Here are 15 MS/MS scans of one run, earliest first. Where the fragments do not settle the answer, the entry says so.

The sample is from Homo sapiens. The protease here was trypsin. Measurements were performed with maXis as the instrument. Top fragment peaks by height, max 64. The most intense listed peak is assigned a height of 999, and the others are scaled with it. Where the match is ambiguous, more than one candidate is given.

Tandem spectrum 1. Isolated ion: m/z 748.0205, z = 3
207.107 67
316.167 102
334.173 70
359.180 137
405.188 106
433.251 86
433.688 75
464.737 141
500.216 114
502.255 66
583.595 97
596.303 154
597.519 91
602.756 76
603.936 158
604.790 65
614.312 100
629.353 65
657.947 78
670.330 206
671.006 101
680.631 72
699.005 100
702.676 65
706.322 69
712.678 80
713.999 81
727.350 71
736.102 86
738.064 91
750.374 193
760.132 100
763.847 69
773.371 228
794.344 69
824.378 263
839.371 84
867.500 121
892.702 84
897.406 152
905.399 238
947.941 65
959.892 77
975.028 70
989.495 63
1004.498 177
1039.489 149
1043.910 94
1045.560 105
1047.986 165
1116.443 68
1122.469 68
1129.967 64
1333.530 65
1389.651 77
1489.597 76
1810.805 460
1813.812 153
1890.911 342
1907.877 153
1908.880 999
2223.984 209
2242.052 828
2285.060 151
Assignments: none made
Sequences that fit: no reliable match
Neutral mass: 2241.040 Da

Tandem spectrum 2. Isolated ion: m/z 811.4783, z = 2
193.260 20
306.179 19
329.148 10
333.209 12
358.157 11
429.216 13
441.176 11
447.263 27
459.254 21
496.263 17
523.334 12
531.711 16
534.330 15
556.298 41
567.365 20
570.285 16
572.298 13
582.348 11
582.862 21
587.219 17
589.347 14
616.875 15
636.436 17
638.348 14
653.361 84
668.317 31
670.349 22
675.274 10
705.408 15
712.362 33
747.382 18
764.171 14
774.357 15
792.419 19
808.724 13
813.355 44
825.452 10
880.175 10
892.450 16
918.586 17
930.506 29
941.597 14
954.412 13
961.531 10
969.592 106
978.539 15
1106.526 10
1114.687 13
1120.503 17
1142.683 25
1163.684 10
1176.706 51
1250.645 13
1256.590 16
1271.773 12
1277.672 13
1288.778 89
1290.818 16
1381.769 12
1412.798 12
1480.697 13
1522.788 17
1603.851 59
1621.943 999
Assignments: 459.254 y4, 556.298 y5 +P, 653.361 y6 +P, 1288.778 y12, 447.263 b3 +[Carbamidomethyl]-YLI, 969.592 b8, 1163.684 b10 +PP, 582.348 b10++, 306.179 a2, 941.597 a8, 1621.943 precursor
Sequences that fit:
#1 [Carbamidomethyl]-YLIVVRPAPPPSQK (prob. 0.30)
Neutral mass: 1620.942 Da

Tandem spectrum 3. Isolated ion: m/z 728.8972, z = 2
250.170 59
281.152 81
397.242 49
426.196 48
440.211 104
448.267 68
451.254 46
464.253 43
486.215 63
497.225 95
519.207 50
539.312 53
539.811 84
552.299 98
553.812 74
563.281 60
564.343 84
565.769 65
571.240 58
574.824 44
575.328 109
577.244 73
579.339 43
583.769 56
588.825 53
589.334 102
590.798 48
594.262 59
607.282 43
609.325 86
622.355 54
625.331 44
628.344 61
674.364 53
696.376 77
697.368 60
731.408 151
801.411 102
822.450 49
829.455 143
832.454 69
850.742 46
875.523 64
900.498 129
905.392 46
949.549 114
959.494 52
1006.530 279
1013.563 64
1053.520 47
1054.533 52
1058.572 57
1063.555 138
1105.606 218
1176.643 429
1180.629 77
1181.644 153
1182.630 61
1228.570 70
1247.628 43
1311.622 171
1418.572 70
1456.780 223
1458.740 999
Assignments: 281.152 y2 +YV, 451.254 y4 +VA, 832.454 y8, 1180.629 y11 +YGK, 440.211 b3 +YIY, 625.331 b5 +GK, 1006.530 b9, 1105.606 b10 +V, 1176.643 b11 +A, 588.825 b11++, 1456.780 precursor
Sequences that fit:
#1 YIYGKPVQGVAYV (prob. 0.98)
Matched intensity: 25%; Cleavages seen: 6 of 12; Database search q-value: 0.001; Neutral mass: 1455.780 Da; Termini: one end was not made by the enzyme; Residues the ladder does not order: Y1-I2, G4-K5, P6-G9, Y12-V13

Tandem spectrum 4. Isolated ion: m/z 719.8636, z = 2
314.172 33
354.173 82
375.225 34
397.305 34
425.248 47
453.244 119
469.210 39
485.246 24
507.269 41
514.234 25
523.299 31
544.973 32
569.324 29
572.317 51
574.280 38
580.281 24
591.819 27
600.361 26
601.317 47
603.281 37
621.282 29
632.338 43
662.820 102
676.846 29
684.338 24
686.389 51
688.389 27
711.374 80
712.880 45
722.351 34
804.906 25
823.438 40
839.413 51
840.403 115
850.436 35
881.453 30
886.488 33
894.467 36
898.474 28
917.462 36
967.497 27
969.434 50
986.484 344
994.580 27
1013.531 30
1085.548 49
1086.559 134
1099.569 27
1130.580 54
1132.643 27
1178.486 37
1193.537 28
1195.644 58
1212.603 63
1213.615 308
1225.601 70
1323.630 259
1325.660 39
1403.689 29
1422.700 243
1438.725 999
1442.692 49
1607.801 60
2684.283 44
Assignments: 375.225 y3 +EVK, 839.413 y7, 986.484 y8 +F, 1085.548 y9 +V, 1213.615 y10 +Q, 354.173 b3 +PQQ, 453.244 b4 +V, 1193.537 b10, 662.820 y11-NH3++, 425.248 a4, 1438.725 precursor
Sequences that fit:
#1 PQQVFSTEFEVK (prob. 0.99)
Matched intensity: 45%; Cleavages seen: 6 of 11; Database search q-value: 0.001; Source protein: Complement C3 (C3, P01024); Neutral mass: 1437.713 Da; Termini: one end was not made by the enzyme; Residues the ladder does not order: P1-Q2, S6-F9, V11-K12

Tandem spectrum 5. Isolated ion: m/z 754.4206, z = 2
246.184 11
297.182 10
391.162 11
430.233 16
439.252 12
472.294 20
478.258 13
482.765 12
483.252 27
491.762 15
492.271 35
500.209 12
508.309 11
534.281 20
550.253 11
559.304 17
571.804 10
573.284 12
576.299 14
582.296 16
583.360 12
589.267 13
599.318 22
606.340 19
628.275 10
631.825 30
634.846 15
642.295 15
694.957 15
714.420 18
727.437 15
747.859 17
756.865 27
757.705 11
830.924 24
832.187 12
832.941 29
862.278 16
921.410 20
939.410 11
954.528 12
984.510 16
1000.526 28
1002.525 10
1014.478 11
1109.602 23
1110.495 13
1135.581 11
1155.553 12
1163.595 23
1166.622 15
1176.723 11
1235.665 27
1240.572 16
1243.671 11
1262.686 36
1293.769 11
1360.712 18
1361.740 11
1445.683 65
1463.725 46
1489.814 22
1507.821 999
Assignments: none made
Sequences that fit: none found
Neutral mass: 1506.827 Da

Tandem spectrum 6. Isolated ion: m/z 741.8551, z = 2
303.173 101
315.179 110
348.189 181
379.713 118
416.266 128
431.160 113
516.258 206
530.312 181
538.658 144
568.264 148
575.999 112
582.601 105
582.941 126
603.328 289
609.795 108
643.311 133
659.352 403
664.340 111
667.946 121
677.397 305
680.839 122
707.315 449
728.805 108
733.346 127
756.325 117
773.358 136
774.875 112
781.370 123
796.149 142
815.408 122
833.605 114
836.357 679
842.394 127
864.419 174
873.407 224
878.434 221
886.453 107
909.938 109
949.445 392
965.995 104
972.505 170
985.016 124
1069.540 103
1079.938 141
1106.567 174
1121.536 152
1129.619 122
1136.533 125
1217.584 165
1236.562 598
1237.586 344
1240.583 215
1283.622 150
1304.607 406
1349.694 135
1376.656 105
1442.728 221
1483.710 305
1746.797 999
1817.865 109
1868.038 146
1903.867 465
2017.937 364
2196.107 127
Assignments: 707.315 y6, 836.357 y7 +E, 949.445 y8 +I, 568.264 y9++ +W, 1236.562 y10 +T, 348.189 b3 +FVT, 1349.694 b11, 516.258 b4-H2O, 815.408 b7-H2O, 609.795 b10-NH3++, 733.346 precursor-NH3++
Sequences that fit:
#1 FVTWIEGVM[Oxidation]RNN[Deamidated] (prob. 0.70)
#2 FVTWIEGVM[Oxidation]RN[Deamidated]N (prob. 0.30)
Source protein: Plasminogen (PLG, P00747); Neutral mass: 1481.696 Da

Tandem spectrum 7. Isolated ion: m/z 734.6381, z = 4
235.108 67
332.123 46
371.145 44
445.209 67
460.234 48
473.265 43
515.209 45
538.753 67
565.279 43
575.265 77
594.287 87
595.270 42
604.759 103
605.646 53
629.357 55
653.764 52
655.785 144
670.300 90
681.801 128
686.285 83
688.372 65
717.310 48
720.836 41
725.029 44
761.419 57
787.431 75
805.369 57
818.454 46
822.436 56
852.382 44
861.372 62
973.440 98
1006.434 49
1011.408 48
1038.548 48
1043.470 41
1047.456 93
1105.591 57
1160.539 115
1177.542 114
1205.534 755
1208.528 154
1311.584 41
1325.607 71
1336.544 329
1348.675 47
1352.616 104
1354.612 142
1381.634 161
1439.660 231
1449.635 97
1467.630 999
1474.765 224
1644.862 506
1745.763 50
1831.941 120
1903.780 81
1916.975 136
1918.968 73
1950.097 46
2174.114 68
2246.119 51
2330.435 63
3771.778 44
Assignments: 629.357 y11++, 1474.765 y13 +GC[Carbamidomethyl], 1644.862 y15 +GL, 761.419 b6, 818.454 b7 +G, 1105.591 b10 +VTS, 1348.675 b12 +WG, 2246.119 b20
Sequences that fit:
#1 DKYILQGVTSWGLGC[Carbamidomethyl]ARPN[Deamidated]KPGVYVR (prob. 0.35)
Neutral mass: 2934.523 Da

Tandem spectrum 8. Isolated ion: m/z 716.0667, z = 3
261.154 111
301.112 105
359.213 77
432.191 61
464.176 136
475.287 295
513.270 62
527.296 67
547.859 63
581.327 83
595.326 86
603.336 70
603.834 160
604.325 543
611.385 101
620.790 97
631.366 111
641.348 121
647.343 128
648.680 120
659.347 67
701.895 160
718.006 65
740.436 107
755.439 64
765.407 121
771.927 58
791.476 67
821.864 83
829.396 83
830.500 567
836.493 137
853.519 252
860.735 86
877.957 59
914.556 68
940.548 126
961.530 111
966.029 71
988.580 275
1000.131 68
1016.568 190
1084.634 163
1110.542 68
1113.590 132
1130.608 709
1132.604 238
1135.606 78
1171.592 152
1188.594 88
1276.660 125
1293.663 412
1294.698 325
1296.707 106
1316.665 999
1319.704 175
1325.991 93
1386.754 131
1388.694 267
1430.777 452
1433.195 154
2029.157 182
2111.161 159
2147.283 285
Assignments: 261.154 y3 +GGK, 475.287 y5 +TI, 604.325 y6 +E, 359.213 y7++ +L, 830.500 y8 +I, 1130.608 y11 +N[Deamidated]GQ, 1293.663 y12 +Y, 647.343 y12++, 611.385 b6, 740.436 b7 +E, 853.519 b8 +L, 1016.568 b9 +Y, 1316.665 b12 +N[Deamidated]GQ, 771.927 b14++ +IL, 940.548 y9-H2O, 1276.660 y12-NH3, 836.493 b8-NH3, 1113.590 b10-H2O, 1171.592 b11-NH3, 877.957 b16-H2O++, 988.580 a9, 301.112 internal N[Deamidated]GQ, 464.176 internal YN[Deamidated]GQ
Sequences that fit:
#1 VKVGLNELYN[Deamidated]GQILETIGGK (prob. 0.90)
Matched intensity: 53%; Cleavages seen: 9 of 19; Source protein: Periostin (POSTN, Q15063); Neutral mass: 2145.178 Da; Residues the ladder does not order: V1-N6, N10-Q12, T16-I17, G18-K20

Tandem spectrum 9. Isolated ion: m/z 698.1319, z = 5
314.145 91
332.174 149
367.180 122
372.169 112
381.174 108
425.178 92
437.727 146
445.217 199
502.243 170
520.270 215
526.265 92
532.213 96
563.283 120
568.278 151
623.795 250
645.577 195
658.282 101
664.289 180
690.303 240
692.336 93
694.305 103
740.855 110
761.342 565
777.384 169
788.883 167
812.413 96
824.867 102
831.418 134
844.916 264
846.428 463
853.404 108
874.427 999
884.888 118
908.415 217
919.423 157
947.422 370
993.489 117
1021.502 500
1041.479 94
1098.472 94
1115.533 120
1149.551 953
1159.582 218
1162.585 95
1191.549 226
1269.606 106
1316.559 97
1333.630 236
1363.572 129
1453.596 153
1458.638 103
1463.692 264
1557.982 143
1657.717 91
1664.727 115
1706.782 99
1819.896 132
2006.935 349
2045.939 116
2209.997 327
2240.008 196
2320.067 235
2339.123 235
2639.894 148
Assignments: none made
Sequences that fit: no reliable match
Neutral mass: 3485.623 Da

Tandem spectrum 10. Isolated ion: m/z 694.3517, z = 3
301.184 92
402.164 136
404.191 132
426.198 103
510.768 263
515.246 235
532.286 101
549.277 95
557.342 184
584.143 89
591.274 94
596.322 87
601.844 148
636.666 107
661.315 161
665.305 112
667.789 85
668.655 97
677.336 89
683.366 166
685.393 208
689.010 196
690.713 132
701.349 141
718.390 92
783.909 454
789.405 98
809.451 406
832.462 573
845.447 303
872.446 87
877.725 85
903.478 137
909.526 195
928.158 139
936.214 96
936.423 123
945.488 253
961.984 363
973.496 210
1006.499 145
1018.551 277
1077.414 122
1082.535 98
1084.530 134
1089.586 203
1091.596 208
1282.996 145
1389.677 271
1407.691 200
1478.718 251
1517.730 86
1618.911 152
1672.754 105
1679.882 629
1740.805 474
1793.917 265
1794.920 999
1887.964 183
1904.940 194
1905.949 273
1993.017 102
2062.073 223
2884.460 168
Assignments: 301.184 y3 +PGK, 557.342 y5 +QK, 685.393 y6 +Q, 1794.920 y15, 961.984 y16++ +Q, 661.315 b7, 789.405 y13-NH3++, 845.447 y14-H2O++, 1904.940 y16-H2O, 1905.949 y16-NH3, 1993.017 y17-NH3
Sequences that fit:
#1 ASQSISSWLAW[Oxidation]YQQKPGK (prob. 0.15)
#2 ASQSISSW[Oxidation]LAWYQQKPGK (prob. 0.15)
Neutral mass: 2080.033 Da

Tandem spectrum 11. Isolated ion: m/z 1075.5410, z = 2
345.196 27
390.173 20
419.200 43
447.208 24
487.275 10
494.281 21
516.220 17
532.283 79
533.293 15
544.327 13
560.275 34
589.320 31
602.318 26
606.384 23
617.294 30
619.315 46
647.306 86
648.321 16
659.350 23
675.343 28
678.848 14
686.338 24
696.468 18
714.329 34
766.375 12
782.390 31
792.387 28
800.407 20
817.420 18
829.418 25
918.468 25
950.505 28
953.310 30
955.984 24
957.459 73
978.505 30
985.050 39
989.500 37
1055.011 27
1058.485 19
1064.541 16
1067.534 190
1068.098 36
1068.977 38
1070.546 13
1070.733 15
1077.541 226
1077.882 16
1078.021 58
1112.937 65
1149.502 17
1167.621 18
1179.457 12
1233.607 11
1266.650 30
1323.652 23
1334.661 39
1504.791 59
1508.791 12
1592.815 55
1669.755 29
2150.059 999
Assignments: 659.350 y7, 1266.650 y13, 782.390 y16++ +EAP, 1077.541 b11, 1334.661 b13 +PC[Carbamidomethyl], 957.459 y10-H2O
Sequences that fit:
#1 MGRAGLEAPPPPC[Carbamidomethyl]GVTGTPGAR via the M+1 peak (prob. 0.60)
Neutral mass: 2149.067 Da (M+1 peak)

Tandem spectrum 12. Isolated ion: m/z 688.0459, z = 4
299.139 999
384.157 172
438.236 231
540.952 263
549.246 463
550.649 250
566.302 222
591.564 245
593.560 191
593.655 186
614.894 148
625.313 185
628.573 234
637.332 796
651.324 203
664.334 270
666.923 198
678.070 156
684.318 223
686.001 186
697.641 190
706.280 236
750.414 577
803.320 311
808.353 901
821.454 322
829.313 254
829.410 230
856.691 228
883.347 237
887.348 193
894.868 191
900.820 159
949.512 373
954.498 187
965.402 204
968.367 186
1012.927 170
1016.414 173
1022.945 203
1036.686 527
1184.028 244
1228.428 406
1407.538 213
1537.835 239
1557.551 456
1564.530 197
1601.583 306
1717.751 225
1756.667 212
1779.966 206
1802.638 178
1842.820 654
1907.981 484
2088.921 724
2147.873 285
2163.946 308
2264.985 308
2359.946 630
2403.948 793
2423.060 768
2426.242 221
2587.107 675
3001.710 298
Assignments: none made
Sequences that fit: no confident match
Neutral mass: 2748.154 Da

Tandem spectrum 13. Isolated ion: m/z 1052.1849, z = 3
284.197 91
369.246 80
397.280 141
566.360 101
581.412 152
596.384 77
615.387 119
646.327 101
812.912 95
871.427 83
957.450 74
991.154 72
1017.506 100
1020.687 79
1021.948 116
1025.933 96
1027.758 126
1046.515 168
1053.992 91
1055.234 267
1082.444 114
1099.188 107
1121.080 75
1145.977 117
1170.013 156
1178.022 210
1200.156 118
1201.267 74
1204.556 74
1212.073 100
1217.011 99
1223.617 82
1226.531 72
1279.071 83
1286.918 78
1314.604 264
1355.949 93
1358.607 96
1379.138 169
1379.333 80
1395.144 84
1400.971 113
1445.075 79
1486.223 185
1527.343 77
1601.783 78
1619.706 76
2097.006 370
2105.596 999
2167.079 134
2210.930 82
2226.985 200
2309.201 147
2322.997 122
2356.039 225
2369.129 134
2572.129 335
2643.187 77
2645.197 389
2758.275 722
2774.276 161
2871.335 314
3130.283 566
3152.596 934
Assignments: none made
Sequences that fit: not identified
Neutral mass: 3153.533 Da

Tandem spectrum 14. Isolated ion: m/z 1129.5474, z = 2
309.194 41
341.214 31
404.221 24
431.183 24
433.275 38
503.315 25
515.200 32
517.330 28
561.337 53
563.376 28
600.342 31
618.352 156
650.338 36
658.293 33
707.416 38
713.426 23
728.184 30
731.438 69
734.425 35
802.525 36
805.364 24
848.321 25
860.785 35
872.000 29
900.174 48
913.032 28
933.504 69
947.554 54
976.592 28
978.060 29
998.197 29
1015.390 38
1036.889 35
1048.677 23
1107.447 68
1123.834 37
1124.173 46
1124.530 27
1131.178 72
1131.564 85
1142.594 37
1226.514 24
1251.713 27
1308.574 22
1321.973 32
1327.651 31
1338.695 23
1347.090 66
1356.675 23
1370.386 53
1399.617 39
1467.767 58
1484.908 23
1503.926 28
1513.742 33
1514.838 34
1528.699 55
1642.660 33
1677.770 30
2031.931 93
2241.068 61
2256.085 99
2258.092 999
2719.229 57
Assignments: 618.352 y5, 731.438 y6 +I, 933.504 y8 +MA, 1338.695 y11 +EYI, 341.214 b3 +VQL, 658.293 b6 +SN[Deamidated]D, 805.364 b7 +F, 600.342 y5-H2O, 713.426 y6-H2O, 1308.574 b11-NH3, 2258.092 precursor
Sequences that fit:
#1 VQLSN[Deamidated]DFDEYIMAIEQTIK (prob. 0.80)
Neutral mass: 2257.080 Da

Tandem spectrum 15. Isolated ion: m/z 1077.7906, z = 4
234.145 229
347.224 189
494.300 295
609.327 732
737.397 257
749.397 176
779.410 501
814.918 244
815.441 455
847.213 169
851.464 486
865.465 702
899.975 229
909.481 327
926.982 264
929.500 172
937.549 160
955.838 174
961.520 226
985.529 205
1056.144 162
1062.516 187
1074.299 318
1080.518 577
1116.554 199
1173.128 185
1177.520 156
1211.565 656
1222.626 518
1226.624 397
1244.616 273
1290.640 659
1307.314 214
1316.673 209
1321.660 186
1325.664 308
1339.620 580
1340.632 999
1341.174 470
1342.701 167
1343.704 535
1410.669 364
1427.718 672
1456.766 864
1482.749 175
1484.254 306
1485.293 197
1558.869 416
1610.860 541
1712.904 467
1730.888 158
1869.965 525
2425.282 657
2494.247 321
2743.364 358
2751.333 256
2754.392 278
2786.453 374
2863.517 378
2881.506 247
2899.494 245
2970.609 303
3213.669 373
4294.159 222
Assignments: 234.145 y2 +SK, 347.224 y3 +L, 494.300 y4 +F, 609.327 y5 +D, 737.397 y6 +Q, 1080.518 y9 +DDL, 1340.632 y24++, 2751.333 y25 +A, 1244.616 b11, 1343.704 b12 +V, 1456.766 b13 +I, 779.410 b14++ +T, 814.918 b15++ +A, 865.465 b16++ +T, 1062.516 y9-H2O, 1226.624 b11-H2O, 1325.664 b12-H2O, 1610.860 b15-H2O, 1712.904 b16-NH3, 899.975 b17-H2O++, 1869.965 b18-H2O
Sequences that fit:
#1 FDPAKLDQIESVITATSAN[Ammonia-loss]TQLVLETLAQM[Oxidation]DDLQDFLSK (prob. 0.15)
#2 FDPAKLDQIESVITATSANTQLVLETLAQ[Ammonia-loss]M[Oxidation]DDLQDFLSK (prob. 0.10)
#3 FDPAKLDQIESVITATSANTQ[Ammonia-loss]LVLETLAQM[Oxidation]DDLQDFLSK (prob. 0.10)
Neutral mass: 4307.133 Da